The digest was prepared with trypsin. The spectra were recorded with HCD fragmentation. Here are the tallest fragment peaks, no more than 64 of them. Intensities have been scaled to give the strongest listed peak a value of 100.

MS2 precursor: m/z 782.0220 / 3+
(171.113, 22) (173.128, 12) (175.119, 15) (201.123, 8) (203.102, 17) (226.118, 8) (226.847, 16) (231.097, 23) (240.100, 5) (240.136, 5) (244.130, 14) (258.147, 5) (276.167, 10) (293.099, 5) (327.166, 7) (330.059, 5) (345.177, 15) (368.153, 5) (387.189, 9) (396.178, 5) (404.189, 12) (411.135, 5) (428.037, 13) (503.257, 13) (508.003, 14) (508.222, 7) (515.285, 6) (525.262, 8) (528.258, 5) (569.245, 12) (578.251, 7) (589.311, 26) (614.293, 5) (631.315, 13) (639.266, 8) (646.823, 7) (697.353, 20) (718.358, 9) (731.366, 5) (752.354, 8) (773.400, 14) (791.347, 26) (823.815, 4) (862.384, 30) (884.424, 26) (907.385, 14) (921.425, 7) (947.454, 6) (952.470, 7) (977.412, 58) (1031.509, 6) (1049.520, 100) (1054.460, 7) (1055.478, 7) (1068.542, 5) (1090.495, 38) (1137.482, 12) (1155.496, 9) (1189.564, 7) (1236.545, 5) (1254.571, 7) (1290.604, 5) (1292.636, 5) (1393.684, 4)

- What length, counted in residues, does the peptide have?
  Residue count: 20.

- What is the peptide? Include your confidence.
  TEFDKDNGFTVLDAC[+57.0215]QVNDR
How sure: 99%
Other contenders: nothing close

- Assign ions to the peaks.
  y_1 +R at 175.12 | y_3 +ND at 404.19 | y_4 +V at 503.26 | y_5 +Q at 631.32 | y_6 +C[+57.0215] at 791.35 | y_6²⁺ at 396.18 | y_7 +A at 862.38 | y_8 +D at 977.41 | y_9 +L at 1090.50 | y_10 +V at 1189.56 | y_11 +T at 1290.60 | b_2 +TE at 231.10 | b_8 at 907.39 | b_10 +FT at 1155.50 | b_10²⁺ at 578.25 | b_11 +V at 1254.57 | y_5-NH3 at 614.29 | b_10-H2O at 1137.48 | b_10-H2O²⁺ at 569.25 | b_11-H2O at 1236.55 | a_2 at 203.10 | internal TV-CO at 173.13 | internal TV at 201.12 | internal DK at 244.13

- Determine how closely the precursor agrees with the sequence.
  m/z calculated: 782.0219. Resulting error: +0.2 ppm.

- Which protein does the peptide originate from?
  Agmatinase (speB, P60652), residues 188 to 207.